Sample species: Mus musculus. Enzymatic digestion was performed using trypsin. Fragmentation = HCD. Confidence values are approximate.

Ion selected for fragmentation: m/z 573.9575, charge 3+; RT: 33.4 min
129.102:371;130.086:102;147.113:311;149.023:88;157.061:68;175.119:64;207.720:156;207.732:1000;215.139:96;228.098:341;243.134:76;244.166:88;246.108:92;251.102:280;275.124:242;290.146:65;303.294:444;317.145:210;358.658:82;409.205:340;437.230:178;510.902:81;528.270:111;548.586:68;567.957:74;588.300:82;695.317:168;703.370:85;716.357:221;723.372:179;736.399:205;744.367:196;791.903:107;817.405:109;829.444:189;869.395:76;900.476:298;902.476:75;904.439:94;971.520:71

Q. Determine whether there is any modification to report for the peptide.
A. No modification to report.

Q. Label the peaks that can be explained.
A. y1-H2O 129.10; y1-NH3 130.09; y1 147.11; b2 275.12; b6-H2O++ 358.66; y7++ 437.23; y13+++ 528.27; precursor-H2O+++ 567.96; b11++ 695.32; y12++ 723.37; y6 736.40; y13++ 791.90

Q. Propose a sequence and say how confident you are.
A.
1. HHTQETLHYQNLAK	secure, 99%